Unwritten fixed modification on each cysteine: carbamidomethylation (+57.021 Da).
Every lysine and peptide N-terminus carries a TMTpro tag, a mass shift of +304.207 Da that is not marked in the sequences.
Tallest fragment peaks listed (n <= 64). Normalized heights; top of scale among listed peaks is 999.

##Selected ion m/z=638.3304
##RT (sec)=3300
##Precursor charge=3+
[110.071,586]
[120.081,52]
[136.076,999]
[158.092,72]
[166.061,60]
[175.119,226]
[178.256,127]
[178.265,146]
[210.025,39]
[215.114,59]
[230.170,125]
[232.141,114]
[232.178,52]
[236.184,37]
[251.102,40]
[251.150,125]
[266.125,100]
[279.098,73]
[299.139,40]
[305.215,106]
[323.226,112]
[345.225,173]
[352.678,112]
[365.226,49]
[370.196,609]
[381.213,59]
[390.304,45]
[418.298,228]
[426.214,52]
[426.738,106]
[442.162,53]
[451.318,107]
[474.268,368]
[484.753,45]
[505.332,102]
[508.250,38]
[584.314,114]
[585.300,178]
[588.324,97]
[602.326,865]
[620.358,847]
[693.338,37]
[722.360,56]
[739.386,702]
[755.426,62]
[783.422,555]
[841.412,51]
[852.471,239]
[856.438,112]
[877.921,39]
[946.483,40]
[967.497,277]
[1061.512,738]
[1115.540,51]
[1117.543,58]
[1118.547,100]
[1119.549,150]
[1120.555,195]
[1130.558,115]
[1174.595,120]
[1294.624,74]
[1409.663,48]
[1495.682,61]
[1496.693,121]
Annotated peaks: [(175.119, "y1"), (232.141, "y2"), (345.225, "y3"), (474.268, "y4"), (602.326, "y5"), (739.386, "y6"), (370.196, "y6(2+)"), (852.471, "y7"), (426.738, "y7(2+)"), (967.497, "y8"), (1130.558, "y9"), (1495.682, "y12"), (418.298, "b1"), (505.332, "b2"), (620.358, "b3"), (783.422, "b4"), (946.483, "b5"), (1061.512, "b6"), (1174.595, "b7"), (158.092, "y1-17"), (215.114, "y2-17"), (584.314, "y5-18"), (585.300, "y5-17"), (722.360, "y6-17"), (390.304, "a1"), (755.426, "a4"), (251.102, "DY-28 internal"), (251.150, "IH internal"), (266.125, "HQ internal"), (279.098, "DY internal"), (442.162, "DYY internal"), (508.250, "IHQE internal"), (110.071, "Imm-H"), (136.076, "Imm-Y"), (305.215, "tag ion")]
Proposed peptide: LSDYYDIHQEIGR (99%)
PTMs: only the fixed ones; Elemental formula: C79[13C]7H130N20[15N]2O27; Monoisotopic mass: 1911.9651 Da; Precursor error: +2.2 ppm; Matched intensity: 80%; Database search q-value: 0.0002; Protein: Striated muscle-specific serine/threonine-protein kinase (Speg, Q62407); Residues: 1602-1614; Protein's organism: Mus musculus; Order not shown by the fragments: none

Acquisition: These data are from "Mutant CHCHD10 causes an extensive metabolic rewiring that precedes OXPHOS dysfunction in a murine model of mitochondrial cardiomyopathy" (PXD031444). The biological material was derived from Mus musculus. Recorded for this sample: material: heart. The sample was digested using trypsin. The fragmentation method was HCD, and the measurements were made on Orbitrap Fusion Lumos.